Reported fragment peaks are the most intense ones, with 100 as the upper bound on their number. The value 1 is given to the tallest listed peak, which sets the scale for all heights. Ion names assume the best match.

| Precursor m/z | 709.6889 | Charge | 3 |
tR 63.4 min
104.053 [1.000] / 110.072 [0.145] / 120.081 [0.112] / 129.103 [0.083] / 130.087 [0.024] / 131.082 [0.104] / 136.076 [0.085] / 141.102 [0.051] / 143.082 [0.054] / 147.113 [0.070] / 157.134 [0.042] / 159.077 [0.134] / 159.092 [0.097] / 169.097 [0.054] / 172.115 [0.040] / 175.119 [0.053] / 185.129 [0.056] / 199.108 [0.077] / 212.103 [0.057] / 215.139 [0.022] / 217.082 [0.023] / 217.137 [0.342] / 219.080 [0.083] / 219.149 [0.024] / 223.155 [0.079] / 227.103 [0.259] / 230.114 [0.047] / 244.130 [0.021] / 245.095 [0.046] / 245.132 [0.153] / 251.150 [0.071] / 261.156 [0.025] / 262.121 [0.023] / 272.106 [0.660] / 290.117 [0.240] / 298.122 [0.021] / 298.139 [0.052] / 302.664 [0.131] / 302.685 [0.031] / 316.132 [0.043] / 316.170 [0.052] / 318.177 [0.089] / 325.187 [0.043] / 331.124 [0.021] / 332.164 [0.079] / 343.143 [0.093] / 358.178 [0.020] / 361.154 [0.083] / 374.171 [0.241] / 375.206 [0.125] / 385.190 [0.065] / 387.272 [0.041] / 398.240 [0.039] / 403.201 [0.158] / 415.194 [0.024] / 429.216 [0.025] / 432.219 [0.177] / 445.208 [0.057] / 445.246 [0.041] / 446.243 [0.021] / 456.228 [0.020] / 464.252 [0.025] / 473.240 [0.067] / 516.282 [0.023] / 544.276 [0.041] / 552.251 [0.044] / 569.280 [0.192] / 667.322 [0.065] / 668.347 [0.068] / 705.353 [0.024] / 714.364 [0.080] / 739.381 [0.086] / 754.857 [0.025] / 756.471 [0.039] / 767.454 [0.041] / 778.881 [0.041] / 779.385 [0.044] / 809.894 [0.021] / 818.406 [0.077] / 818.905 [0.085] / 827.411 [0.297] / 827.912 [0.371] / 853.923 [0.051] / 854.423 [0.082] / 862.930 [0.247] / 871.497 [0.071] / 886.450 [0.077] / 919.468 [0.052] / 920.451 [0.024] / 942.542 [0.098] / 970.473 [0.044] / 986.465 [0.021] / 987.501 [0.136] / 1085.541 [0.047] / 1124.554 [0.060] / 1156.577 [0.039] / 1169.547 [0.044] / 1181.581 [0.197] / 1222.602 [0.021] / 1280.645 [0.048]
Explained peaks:
* 147.113 = y1 +K
* 261.156 = y2 +N
* 131.082 = y2++
* 318.177 = y3 +G
* 432.219 = y4 +N
* 569.280 = y5 +H
* 668.347 = y6 +V
* 739.381 = y7 +A
* 886.450 = y8 +F
* 987.501 = y9 +T
* 1124.554 = y10 +H
* 1181.581 = y11 +G
* 1280.645 = y12 +V
* 714.364 = y13++ +F
* 778.881 = y14++ +E
* 827.411 = y15++ +P
* 862.930 = y16++ +A
* 919.468 = y17++ +I
* 159.077 = b2 +AS
* 290.117 = b3 +M
* 403.201 = b4 +I
* 129.103 = y1-H2O
* 130.087 = y1-NH3
* 244.130 = y2-NH3
* 415.194 = y4-NH3
* 552.251 = y5-NH3
* 970.473 = y9-NH3
* 705.353 = y13-H2O++
* 818.406 = y15-H2O++
* 818.905 = y15-NH3++
* 853.923 = y16-H2O++
* 854.423 = y16-NH3++
* 272.106 = b3-H2O
* 385.190 = b4-H2O
* 456.228 = b5-H2O
* 262.121 = a3
* 375.206 = a4
* 141.102 = AP-CO internal
* 157.134 = IA-CO internal
* 169.097 = AP internal
* 185.129 = IA internal
* 199.108 = PE-CO internal
* 217.137 = MI-CO internal
* 219.080 = SM internal
* 227.103 = PE internal
* 245.132 = MI internal
* 298.139 = APE internal
* 316.170 = MIA internal
* 332.164 = SMI internal
* 374.171 = PEF internal
* 445.208 = APEF internal
* 473.240 = PEFV internal
* 667.322 = PEFVGH internal
* 104.053 = Imm-M
* 110.072 = Imm-H
* 120.081 = Imm-F
* 779.385 = y14++ isotope
* 827.912 = y15++ isotope
Proposed sequence: ASMIAPEFVGHTFAVHNGNK
Conf.: secure, 99%
Modifications: none | Molecular formula: C95H143N27O27S | Bonds covered: 18 of 19 | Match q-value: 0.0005

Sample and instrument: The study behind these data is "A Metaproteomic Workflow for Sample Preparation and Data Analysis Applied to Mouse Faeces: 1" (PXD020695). Recorded for this sample: organism: mouse gut metagenome; material: faeces. Protease: trypsin. Mass spectrometer Q Exactive HF, fragmentation HCD.